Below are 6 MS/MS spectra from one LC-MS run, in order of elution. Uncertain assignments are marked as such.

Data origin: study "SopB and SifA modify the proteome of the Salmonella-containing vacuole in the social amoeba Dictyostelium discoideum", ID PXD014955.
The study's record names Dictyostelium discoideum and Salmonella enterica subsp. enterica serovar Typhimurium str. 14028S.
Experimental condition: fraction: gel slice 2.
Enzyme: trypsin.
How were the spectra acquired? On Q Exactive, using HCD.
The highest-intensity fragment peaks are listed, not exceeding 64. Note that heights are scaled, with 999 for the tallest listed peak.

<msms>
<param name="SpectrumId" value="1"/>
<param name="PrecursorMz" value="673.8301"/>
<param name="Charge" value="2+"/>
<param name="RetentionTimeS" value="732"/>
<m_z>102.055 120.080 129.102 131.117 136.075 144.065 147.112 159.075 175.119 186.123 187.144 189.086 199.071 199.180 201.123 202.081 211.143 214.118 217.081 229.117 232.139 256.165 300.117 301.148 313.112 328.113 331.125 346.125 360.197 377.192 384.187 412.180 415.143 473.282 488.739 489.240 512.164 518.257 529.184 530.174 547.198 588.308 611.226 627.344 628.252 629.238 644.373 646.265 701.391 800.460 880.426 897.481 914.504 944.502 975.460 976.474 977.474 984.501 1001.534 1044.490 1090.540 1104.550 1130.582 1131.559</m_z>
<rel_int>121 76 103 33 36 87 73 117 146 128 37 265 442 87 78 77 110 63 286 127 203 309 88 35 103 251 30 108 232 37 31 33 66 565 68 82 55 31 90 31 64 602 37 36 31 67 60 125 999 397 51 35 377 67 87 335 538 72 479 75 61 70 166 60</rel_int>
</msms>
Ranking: no peptide assigned

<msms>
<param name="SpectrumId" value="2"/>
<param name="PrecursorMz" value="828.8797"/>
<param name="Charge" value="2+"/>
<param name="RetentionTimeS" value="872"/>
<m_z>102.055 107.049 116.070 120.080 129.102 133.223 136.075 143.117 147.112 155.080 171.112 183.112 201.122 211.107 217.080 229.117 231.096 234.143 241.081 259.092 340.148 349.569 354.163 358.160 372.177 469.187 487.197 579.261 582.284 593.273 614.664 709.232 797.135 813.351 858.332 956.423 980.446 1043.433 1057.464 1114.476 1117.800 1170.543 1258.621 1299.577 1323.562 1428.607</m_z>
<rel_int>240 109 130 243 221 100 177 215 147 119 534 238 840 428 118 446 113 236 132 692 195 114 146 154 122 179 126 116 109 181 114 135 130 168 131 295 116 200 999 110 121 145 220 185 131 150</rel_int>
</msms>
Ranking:
- EVEELTE(+14.02)SFSEESK (prob. 80%)
- EVEELTESFSE(+14.02)ESK (prob. 5%)
- EVEELTESFSEE(+14.02)SK (prob. 5%)
These differ only in where the modification sits.
Peak identities, taking the likeliest candidate:
a(1) 102.055
Imm-F 120.080
y(1)-H2O 129.102
y(1) 147.112
a(2) 201.122
b(2)-H2O 211.107
internal-SE 217.080
b(2) 229.117
internal-E(+14.02)S 231.096
y(2) 234.143
internal-EE-H2O 241.081
internal-EE 259.092
b(3)-H2O 340.148
internal-EEL-H2O 354.163
b(3) 358.160
internal-EEL 372.177
b(4)-H2O 469.187
b(4) 487.197
y(5) 579.261
b(5)-H2O 582.284
y(7) 813.351
y(8) 956.423
y(9) 1057.464
y(10) 1170.543
y(11) 1299.577
y(12) 1428.607

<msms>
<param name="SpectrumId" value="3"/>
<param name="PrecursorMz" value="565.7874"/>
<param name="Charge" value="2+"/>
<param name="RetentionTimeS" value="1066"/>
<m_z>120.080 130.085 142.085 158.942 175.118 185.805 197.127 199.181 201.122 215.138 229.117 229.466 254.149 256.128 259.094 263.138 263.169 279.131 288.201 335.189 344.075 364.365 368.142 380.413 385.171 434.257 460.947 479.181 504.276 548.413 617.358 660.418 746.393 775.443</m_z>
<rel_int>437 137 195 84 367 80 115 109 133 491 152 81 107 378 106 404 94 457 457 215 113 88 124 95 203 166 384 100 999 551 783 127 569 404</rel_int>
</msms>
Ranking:
- (+27.99)-LNEELSELR (prob. 90%)
Error: -1.1 ppm; Matched intensity: 45%
Peak identities:
b(1) 142.085
y(1) 175.118
internal-LS 201.122
b(2) 256.128
y(2) 288.201
b(3)-NH3 368.142
b(3) 385.171
y(4) 504.276
y(5) 617.358
y(6) 746.393

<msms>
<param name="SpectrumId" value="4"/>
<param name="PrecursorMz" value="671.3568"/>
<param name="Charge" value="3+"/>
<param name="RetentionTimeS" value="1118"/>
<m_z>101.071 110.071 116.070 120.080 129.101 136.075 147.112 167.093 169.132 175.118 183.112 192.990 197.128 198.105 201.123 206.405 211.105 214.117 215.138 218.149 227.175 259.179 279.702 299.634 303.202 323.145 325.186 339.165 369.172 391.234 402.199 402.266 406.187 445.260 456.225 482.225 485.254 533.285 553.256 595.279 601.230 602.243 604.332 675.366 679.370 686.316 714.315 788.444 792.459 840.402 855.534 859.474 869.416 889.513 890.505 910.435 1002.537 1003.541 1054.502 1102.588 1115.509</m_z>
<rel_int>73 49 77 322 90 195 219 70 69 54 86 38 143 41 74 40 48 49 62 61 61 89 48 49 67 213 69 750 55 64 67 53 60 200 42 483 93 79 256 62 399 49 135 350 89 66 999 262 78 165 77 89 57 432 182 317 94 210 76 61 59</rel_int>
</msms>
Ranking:
- (+57.02)-HQYDLPVVNPINYVGVK (prob. 55%)
- H(+57.02)QYDLPVVNPINYVGVK (prob. 20%)
- something else (prob. 25%)
These differ only in where the modification sits.
Peak identities, taking the likeliest candidate:
Imm-Q 101.071
Imm-H 110.071
y(1)-H2O 129.101
Imm-Y 136.075
y(1) 147.112
a(1) 167.093
internal-PV-CO 169.132
internal-PV 197.128
internal-VN 214.117
y(3) 303.202
b(2) 323.145
internal-NPI 325.186
y(4) 402.266
b(6)²⁺ 406.187
y(8)²⁺ 445.260
b(4) 601.230
y(6) 679.370
a(5) 686.316
b(5) 714.315
y(7) 792.459
y(8) 889.513
b(7) 910.435
y(9) 1003.541

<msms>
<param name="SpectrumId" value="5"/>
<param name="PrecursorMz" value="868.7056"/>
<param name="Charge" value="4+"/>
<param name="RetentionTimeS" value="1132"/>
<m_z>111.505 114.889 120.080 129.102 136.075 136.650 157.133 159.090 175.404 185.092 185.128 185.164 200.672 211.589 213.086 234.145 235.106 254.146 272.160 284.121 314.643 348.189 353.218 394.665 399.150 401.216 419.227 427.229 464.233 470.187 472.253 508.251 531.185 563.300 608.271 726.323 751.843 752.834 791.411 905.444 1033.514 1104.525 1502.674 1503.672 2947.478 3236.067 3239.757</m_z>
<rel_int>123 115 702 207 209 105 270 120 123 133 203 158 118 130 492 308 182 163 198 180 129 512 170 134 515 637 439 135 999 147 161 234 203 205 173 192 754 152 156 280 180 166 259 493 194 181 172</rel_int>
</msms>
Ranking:
- ALSFIAPSLVNTTKPALATAPDADAQNDLVTESK at M+2 (prob. 55%)
- ALSFIAPSLVN(+0.98)TTKPALATAPDADAQNDLVTESK at M+1 (prob. 30%)
Either deamidation, or the instrument picked a heavier isotope.
Peak identities, taking the likeliest candidate:
Imm-F 120.080
y(1)-H2O 129.102
a(2) 157.133
internal-PS 185.092
b(2) 185.128
internal-PD 213.086
y(2) 234.145
internal-SF 235.106
b(3)-H2O 254.146
b(3) 272.160
internal-APD 284.121
internal-LSF 348.189
internal-PALA 353.218
internal-PDAD 399.150
b(4)-H2O 401.216
b(4) 419.227
y(4) 464.233
internal-PDADA 470.187
y(9)-H2O²⁺ 508.251
y(5) 563.300
y(14)²⁺ 751.843
y(7) 791.411
y(8) 905.444
y(9) 1033.514
y(14) 1502.674
y(14) M+1 1503.672

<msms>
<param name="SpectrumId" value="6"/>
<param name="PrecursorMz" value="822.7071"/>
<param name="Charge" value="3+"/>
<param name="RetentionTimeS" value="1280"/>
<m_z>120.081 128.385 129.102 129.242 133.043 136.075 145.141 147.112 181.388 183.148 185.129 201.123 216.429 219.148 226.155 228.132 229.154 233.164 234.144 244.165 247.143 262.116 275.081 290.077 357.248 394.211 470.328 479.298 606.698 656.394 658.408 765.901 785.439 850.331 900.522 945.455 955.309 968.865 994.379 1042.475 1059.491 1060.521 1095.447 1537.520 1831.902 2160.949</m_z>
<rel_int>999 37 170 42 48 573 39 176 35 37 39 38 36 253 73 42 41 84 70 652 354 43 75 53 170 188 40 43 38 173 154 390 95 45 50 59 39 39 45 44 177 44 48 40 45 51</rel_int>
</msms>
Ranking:
- FVFINDDEDYFNC(+57.02)EGEILPK at M+2 (prob. 99%)
Matched intensity: 70%
Peak identities:
Imm-F 120.081
y(1)-H2O 129.102
Imm-C(cam) 133.043
Imm-Y 136.075
y(1) 147.112
a(2) 219.148
y(2)-H2O 226.155
internal-IN 228.132
y(2) 244.165
b(2) 247.143
internal-FN 262.116
internal-NC(+57.02) 275.081
internal-C(+57.02)E 290.077
y(3) 357.248
b(3) 394.211
y(4) 470.328
y(6) 656.394
y(7) 785.439
y(9)-NH3 1042.475